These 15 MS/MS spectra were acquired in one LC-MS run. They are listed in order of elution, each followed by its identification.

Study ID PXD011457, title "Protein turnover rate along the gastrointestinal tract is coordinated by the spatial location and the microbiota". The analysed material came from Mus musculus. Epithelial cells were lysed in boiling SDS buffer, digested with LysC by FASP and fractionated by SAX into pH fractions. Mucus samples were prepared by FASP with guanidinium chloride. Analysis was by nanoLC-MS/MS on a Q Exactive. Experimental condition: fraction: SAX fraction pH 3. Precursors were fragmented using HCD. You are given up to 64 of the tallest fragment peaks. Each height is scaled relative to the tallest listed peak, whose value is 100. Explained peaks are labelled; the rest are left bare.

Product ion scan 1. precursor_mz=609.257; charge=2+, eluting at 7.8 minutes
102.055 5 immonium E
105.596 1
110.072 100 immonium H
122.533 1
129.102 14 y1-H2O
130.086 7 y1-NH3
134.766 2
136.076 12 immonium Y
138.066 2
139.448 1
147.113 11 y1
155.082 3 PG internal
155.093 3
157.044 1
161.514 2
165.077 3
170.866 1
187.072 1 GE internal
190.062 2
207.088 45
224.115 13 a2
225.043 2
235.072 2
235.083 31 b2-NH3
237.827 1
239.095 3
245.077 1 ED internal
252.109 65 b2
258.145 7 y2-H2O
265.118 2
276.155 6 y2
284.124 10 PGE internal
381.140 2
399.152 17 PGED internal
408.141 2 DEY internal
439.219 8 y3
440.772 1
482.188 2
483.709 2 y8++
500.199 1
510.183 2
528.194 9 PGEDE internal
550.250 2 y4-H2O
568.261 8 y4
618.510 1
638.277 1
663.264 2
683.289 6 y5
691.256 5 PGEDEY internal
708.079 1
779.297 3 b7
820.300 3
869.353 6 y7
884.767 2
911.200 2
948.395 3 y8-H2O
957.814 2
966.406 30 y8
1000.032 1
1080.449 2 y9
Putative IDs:
1. HNPGEDEYEK [0.99]
Molecular formula: C51H72N14O21 | Share of listed intensity explained: 80% | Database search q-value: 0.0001 | Precursor neutral mass: 1216.499 Da | Residues whose order the peaks leave open: G4-E5

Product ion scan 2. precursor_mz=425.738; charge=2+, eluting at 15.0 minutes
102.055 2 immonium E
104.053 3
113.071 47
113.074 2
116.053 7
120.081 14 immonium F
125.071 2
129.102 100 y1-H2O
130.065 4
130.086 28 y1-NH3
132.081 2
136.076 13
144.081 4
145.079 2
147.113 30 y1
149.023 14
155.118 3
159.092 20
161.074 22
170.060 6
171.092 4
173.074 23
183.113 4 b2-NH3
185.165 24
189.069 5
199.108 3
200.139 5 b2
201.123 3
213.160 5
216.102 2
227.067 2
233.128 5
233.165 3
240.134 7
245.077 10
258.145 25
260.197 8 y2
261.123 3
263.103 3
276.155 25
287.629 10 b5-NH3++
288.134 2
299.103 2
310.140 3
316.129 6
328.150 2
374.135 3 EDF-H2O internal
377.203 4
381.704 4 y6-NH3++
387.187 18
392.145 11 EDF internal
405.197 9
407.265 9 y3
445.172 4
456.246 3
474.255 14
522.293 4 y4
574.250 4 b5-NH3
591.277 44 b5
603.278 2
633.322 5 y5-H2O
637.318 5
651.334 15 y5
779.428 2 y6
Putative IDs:
1. AKEDFLK [0.99]
Molecular formula: C39H63N9O12 | Share of listed intensity explained: 45% | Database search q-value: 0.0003 | Precursor neutral mass: 849.461 Da | Residues whose order the peaks leave open: none

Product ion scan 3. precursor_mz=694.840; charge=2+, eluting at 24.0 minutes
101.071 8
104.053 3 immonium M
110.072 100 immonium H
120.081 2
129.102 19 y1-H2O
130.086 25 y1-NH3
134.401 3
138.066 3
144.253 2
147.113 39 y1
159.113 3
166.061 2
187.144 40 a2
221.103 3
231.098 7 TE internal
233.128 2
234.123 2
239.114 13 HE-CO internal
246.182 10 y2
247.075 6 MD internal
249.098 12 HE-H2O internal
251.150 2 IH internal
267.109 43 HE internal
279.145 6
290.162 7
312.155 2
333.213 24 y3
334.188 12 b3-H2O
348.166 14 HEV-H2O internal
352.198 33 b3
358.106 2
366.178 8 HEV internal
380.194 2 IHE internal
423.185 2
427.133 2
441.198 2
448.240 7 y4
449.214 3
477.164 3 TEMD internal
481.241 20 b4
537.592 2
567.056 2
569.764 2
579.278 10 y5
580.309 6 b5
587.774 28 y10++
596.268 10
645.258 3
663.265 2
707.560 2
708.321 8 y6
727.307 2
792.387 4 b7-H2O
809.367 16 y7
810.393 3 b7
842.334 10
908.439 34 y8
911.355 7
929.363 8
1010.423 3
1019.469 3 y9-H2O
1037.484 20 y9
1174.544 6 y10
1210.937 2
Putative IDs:
1. TIHEVTEMDSVK [0.99]
Molecular formula: C58H97N15O22S | Share of listed intensity explained: 84% | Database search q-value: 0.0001 | Precursor neutral mass: 1387.665 Da | Residues whose order the peaks leave open: T1-I2

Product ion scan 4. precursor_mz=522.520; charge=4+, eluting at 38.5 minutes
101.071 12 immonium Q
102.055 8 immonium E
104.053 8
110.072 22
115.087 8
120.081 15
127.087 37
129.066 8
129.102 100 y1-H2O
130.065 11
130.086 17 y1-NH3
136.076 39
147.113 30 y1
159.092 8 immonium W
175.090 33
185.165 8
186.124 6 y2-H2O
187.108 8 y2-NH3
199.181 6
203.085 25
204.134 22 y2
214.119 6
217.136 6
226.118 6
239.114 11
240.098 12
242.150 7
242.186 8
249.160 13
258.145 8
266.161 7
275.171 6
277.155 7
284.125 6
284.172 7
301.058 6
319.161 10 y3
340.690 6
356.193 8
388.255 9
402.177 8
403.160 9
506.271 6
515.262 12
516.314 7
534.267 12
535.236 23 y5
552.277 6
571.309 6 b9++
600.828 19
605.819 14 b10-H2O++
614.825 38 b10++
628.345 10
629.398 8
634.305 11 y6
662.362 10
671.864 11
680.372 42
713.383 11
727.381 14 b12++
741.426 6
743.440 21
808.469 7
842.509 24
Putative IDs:
1. IDRAETRLWSPQVSEDGK [0.90]
Molecular formula: C89H143N27O31 | Share of listed intensity explained: 36% | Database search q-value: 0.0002 | Precursor neutral mass: 2086.051 Da | Residues whose order the peaks leave open: I1-W9, P11-Q12, S14-E15

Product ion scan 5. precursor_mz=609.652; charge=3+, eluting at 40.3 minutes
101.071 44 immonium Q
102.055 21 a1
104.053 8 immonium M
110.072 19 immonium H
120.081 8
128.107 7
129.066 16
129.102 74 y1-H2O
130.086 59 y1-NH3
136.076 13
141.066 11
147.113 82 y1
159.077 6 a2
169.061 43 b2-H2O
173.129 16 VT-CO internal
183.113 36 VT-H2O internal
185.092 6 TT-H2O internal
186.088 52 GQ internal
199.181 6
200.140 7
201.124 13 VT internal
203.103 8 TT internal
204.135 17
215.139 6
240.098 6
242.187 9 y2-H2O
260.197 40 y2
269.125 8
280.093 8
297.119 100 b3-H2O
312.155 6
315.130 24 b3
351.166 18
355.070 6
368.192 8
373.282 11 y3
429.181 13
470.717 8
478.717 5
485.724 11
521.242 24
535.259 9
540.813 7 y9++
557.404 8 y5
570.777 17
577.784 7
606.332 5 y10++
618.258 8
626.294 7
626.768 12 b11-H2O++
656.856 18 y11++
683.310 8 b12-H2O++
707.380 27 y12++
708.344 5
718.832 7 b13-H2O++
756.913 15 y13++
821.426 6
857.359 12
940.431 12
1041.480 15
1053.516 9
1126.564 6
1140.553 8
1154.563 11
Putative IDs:
1. EGQVTTMHRDDLALLK [0.99]
Molecular formula: C77H131N23O26S | Share of listed intensity explained: 69% | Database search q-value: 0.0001 | Precursor neutral mass: 1825.934 Da | Residues whose order the peaks leave open: E1-Q3, H8-D11, L12-A13

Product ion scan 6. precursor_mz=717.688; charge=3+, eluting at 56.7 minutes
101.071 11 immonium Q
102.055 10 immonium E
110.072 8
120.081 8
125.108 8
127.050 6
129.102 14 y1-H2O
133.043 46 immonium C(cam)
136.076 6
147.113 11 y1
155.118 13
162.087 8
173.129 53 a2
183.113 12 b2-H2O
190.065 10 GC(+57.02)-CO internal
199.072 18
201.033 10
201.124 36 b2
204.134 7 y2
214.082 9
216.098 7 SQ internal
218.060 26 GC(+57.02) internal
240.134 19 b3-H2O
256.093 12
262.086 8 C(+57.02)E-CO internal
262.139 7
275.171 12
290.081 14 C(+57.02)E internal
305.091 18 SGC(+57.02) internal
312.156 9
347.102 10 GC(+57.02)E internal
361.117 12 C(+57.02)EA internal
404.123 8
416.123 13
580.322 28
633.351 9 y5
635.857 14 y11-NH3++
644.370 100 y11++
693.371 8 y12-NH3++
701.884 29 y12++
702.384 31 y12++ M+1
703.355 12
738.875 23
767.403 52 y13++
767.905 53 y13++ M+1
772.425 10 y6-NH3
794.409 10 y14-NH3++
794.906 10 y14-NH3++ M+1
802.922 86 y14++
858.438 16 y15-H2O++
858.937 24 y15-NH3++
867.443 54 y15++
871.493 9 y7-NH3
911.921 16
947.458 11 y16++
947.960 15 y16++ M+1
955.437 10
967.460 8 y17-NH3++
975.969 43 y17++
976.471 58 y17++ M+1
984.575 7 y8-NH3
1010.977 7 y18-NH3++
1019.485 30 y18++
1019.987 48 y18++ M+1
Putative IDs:
1. LSGC(+57.02)EAMDSQALVRC(+57.02)LRGK [0.99]
Molecular formula: C86H151N29O29S3 | Share of listed intensity explained: 81% | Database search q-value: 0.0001 | Precursor neutral mass: 2150.042 Da | Residues whose order the peaks leave open: S9-R14, C15-R17

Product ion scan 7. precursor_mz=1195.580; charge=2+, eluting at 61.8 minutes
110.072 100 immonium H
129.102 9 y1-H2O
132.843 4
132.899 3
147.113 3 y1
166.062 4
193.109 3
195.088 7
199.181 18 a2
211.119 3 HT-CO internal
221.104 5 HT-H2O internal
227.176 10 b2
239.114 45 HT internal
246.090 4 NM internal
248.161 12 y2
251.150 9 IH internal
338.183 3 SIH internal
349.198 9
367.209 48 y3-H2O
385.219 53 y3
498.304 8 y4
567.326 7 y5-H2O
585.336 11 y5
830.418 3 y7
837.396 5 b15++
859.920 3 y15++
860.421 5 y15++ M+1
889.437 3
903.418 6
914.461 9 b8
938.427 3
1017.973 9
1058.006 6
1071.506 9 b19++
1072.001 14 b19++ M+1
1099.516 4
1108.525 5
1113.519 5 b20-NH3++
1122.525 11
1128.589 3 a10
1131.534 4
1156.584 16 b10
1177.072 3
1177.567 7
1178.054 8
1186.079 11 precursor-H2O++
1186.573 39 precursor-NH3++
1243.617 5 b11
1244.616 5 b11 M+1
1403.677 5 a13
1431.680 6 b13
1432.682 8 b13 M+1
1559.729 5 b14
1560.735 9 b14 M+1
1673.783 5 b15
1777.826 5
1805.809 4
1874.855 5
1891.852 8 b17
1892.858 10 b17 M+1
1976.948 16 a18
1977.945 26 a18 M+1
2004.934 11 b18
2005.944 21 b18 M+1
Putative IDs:
1. LLEGEESRLESGMQNMSIHTK isolated at M+1 [0.90]
Molecular formula: C98H165N29O36S2 | Share of listed intensity explained: 84% | Precursor neutral mass: 2389.145 Da (M+1 peak) | Residues whose order the peaks leave open: E3-E6, S7-R8, L9-E10, G12-M13

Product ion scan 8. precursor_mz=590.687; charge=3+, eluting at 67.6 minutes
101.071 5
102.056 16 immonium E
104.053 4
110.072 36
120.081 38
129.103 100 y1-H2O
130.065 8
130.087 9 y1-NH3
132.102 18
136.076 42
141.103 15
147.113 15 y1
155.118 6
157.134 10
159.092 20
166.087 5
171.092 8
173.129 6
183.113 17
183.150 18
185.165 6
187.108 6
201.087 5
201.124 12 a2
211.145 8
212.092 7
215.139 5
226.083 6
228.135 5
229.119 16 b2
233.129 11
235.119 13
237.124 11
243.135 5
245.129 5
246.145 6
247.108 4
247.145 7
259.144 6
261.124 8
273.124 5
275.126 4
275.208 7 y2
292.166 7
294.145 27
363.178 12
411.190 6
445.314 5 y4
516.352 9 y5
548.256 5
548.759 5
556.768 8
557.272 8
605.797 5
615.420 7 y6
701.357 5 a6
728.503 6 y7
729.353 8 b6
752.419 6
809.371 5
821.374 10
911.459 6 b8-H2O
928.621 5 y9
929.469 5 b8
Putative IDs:
1. VEERNTISLLVAGLKK [0.90]
Molecular formula: C78H140N22O24 | Share of listed intensity explained: 32% | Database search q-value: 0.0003 | Precursor neutral mass: 1769.039 Da | Residues whose order the peaks leave open: V1-E2, E3-T6, G13-L14

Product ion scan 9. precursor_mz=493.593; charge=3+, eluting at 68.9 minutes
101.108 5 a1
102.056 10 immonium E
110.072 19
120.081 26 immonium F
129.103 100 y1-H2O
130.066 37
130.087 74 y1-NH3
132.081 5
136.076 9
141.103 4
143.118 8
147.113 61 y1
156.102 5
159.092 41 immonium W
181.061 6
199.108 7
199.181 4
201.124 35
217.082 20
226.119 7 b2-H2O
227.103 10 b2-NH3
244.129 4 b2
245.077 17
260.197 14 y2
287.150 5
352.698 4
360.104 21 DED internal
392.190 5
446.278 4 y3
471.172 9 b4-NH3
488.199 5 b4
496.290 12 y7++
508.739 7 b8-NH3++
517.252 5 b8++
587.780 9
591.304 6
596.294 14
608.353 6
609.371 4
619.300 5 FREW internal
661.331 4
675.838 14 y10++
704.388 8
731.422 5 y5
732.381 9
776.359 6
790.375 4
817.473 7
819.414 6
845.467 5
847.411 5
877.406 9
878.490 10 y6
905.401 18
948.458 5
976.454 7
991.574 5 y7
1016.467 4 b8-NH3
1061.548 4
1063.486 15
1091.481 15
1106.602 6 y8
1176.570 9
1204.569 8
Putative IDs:
1. KDEDLFREWLK [0.99]
Molecular formula: C68H103N17O20 | Share of listed intensity explained: 55% | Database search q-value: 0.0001 | Precursor neutral mass: 1477.757 Da | Residues whose order the peaks leave open: R7-E8

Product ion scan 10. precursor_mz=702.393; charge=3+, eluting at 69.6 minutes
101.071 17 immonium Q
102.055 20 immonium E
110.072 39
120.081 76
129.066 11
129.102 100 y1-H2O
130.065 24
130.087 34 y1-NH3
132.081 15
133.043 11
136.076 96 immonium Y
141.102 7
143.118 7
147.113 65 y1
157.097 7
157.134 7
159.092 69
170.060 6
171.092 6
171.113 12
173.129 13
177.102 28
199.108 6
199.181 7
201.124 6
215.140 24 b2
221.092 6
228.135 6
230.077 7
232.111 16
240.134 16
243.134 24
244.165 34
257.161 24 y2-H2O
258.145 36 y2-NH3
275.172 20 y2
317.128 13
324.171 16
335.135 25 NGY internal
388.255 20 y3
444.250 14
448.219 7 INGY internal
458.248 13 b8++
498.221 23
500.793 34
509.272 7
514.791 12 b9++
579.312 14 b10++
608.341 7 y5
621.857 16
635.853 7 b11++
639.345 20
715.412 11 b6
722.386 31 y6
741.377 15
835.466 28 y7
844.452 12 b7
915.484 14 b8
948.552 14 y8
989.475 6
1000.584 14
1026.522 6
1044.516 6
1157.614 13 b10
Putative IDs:
1. ITRSKEEALELINGYIQK [0.99]
Molecular formula: C93H157N25O30 | Share of listed intensity explained: 50% | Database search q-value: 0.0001 | Precursor neutral mass: 2104.157 Da | Residues whose order the peaks leave open: I1-T2, R3-E6, G14-Y15

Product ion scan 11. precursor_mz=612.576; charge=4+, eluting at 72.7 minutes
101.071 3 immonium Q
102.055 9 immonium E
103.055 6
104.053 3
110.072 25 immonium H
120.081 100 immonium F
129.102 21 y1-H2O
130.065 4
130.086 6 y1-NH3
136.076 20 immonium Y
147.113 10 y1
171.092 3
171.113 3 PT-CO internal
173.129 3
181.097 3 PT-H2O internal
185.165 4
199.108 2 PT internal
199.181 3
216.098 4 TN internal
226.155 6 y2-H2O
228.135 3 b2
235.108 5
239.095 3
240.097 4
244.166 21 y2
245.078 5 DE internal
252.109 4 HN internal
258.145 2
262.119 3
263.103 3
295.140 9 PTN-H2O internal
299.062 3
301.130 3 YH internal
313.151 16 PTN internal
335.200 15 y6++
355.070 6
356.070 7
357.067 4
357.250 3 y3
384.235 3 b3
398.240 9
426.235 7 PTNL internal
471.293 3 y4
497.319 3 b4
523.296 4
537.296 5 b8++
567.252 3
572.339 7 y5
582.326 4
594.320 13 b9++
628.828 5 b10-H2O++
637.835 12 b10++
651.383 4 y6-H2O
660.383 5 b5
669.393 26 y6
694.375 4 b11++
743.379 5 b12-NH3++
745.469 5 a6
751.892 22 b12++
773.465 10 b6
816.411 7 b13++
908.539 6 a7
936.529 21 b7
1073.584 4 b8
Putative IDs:
1. VQRIYLYHNSLDEFPTNLPK [0.99]
Molecular formula: C113H171N29O32 | Share of listed intensity explained: 84% | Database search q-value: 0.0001 | Precursor neutral mass: 2446.275 Da | Residues whose order the peaks leave open: V1-Q2

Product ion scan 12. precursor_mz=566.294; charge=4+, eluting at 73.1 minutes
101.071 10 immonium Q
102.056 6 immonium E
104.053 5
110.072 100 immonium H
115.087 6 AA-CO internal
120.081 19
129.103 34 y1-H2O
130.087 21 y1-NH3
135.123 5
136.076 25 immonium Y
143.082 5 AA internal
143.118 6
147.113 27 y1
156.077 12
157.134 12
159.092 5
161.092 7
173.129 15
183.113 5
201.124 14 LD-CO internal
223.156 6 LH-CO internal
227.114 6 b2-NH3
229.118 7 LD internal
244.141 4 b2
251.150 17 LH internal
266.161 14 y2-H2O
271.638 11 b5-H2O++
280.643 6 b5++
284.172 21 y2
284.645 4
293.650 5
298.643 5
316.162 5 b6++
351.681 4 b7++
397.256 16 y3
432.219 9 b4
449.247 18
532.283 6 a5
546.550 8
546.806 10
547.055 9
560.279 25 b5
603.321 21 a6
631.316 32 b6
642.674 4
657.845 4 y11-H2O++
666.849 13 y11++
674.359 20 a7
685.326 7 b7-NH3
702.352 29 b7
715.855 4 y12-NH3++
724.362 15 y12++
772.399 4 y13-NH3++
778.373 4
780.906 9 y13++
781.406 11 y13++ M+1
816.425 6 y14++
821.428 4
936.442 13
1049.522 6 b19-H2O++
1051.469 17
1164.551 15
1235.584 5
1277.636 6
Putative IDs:
1. SRSTQAALDSAYRELTDLHK [0.99]
Molecular formula: C95H156N30O34 | Share of listed intensity explained: 73% | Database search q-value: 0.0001 | Precursor neutral mass: 2261.147 Da | Residues whose order the peaks leave open: S1-R2, S3-T4, S10-D17

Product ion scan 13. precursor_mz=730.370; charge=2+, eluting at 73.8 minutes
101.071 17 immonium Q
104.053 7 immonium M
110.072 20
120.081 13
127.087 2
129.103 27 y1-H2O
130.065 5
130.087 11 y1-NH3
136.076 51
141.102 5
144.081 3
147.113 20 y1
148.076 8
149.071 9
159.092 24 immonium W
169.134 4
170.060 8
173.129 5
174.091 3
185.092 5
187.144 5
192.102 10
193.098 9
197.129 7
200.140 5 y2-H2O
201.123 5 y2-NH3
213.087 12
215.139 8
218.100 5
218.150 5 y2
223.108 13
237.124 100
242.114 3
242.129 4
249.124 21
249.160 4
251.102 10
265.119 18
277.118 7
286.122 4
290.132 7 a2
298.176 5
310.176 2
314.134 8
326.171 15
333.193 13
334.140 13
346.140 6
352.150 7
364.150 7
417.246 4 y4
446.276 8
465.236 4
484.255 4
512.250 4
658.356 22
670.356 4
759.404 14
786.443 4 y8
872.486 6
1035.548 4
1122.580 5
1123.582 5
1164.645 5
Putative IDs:
1. WMQDLNAAIQAAK [0.90]
Molecular formula: C64H102N18O19S | Share of listed intensity explained: 20% | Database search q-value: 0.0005 | Precursor neutral mass: 1458.725 Da | Residues whose order the peaks leave open: W1-L5, N6-I9, Q10-A11

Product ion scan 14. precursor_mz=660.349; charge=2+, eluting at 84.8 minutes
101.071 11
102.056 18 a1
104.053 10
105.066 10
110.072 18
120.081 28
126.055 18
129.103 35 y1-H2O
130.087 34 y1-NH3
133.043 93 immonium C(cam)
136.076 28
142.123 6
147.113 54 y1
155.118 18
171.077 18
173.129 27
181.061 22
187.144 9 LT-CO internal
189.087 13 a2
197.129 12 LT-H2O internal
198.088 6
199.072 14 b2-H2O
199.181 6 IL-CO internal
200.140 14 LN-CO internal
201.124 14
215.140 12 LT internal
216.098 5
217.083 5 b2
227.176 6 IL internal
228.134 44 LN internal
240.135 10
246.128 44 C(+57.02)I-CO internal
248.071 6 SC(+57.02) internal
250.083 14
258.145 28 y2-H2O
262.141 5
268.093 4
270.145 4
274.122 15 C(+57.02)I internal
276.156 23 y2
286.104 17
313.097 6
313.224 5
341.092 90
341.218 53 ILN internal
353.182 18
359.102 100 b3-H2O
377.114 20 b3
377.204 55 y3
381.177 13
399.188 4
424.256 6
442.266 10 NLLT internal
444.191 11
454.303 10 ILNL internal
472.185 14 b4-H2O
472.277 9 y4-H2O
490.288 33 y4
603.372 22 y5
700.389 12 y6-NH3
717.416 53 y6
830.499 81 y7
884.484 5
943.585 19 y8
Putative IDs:
1. ESC(+57.02)ILNLLTEK [0.99]
Molecular formula: C56H98N14O20S | Share of listed intensity explained: 68% | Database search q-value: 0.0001 | Precursor neutral mass: 1318.683 Da | Residues whose order the peaks leave open: E1-S2

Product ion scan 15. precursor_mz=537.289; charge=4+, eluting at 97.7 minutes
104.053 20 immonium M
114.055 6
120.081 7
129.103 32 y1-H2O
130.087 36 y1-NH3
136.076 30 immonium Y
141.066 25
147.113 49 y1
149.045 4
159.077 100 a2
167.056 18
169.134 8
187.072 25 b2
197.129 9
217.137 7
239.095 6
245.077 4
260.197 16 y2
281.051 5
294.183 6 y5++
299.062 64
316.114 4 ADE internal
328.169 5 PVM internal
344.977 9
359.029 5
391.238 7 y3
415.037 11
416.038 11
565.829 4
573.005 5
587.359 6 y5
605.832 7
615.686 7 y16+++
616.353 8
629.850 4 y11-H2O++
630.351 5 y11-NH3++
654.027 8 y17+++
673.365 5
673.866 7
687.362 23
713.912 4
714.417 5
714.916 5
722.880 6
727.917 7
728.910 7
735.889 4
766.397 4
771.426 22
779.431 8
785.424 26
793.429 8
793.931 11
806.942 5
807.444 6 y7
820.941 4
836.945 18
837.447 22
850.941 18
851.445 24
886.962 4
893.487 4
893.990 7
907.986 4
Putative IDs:
1. DADEAVRIAREIGYPVMIK [0.90]
Molecular formula: C94H156N26O29S | Share of listed intensity explained: 43% | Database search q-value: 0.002 | Precursor neutral mass: 2145.127 Da | Residues whose order the peaks leave open: D1-A2, E4-I12, G13-Y14, P15-V16